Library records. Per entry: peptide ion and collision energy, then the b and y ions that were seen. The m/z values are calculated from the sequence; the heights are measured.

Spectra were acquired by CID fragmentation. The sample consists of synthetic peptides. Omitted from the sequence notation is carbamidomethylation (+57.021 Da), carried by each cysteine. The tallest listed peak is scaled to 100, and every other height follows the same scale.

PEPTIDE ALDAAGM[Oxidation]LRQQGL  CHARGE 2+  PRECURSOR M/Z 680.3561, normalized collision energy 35
300.155 / 17 b3
317.182 / 7 y3
371.193 / 11 b4
431.234 / 2 y7(2+)
442.230 / 27 b5
445.241 / 16 y4
458.239 / 4 b9(2+)
459.745 / 4 y8(2+)
495.263 / 10 y9(2+)
499.251 / 7 b6
522.269 / 19 b10(2+)
530.782 / 56 y10(2+)
586.298 / 86 b11(2+)
588.296 / 45 y11(2+)
601.342 / 62 y5
614.809 / 100 b12(2+)
644.838 / 26 y12(2+)
646.286 / 26 b7
714.426 / 36 y6
759.371 / 36 b8
861.461 / 21 y7
915.472 / 62 b9
918.483 / 92 y8
989.520 / 31 y9
1043.530 / 43 b10
1060.557 / 9 y10
1171.589 / 4 b11
1175.584 / 9 y11

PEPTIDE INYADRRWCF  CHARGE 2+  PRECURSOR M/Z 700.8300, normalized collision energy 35
228.134 / 5 b2
326.117 / 5 y2
367.185 / 1 b6(2+)
391.198 / 3 b3
412.703 / 100 y5(2+)
445.236 / 7 b7(2+)
470.216 / 2 y6(2+)
505.735 / 3 y7(2+)
512.196 / 3 y3
538.275 / 6 b8(2+)
577.262 / 10 b5
587.267 / 14 y8(2+)
618.291 / 13 b9(2+)
644.288 / 5 y9(2+)
668.297 / 9 y4
733.363 / 5 b6
824.398 / 21 y5
889.464 / 5 b7

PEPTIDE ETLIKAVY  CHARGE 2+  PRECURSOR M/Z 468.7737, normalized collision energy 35
182.081 / 100 y1
231.098 / 33 b2
281.150 / 8 y2
344.182 / 12 b3
352.187 / 3 y3
353.729 / 7 y6(2+)
378.237 / 3 b7(2+)
457.266 / 8 b4
480.282 / 57 y4
593.366 / 27 y5
656.398 / 3 b6
706.450 / 63 y6
755.466 / 45 b7

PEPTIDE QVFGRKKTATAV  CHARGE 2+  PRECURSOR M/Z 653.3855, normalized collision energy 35
228.134 / 3 b2
290.171 / 5 y3
361.208 / 3 y4
462.256 / 3 y5
473.285 / 3 b8(2+)
508.804 / 3 b9(2+)
539.822 / 36 y10(2+)
559.327 / 33 b10(2+)
588.325 / 5 b5
589.356 / 5 y11(2+)
590.351 / 12 y6
594.846 / 100 b11(2+)
716.420 / 11 b6
718.446 / 3 y7
844.515 / 41 b7
874.547 / 2 y8
931.568 / 12 y9
945.563 / 6 b8
1016.600 / 9 b9
1078.637 / 34 y10

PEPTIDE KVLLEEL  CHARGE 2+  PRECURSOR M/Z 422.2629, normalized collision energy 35
132.102 / 18 y1
228.171 / 7 b2
261.145 / 28 y2
341.255 / 32 b3
356.716 / 17 b6(2+)
390.187 / 32 y3
454.339 / 47 b4
503.271 / 30 y4
583.381 / 72 b5
616.355 / 12 y5
712.424 / 100 b6

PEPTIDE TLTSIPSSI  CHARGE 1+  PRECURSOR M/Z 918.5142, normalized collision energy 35
306.166 / 1 y3
316.187 / 2 b3
403.219 / 100 y4
516.303 / 22 y5
603.335 / 2 y6
700.388 / 1 b7
704.383 / 5 y7
787.420 / 6 b8

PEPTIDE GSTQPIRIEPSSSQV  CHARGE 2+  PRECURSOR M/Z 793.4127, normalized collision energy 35
246.145 / 1 y2
333.177 / 2 y3
374.167 / 2 b4
420.209 / 2 y4
507.241 / 2 y5
540.296 / 2 b10(2+)
558.306 / 1 y10(2+)
584.304 / 6 b6
604.294 / 77 y6
606.833 / 6 y11(2+)
627.328 / 4 b12(2+)
670.862 / 10 y12(2+)
721.386 / 7 y13(2+)
733.336 / 9 y7
734.873 / 32 b14(2+)
740.405 / 8 b7
846.420 / 5 y8
853.489 / 17 b8
982.532 / 100 b9
1002.521 / 12 y9
1079.584 / 4 b10
1115.605 / 2 y10
1166.616 / 7 b11
1212.658 / 23 y11
1253.648 / 8 b12
1340.680 / 9 b13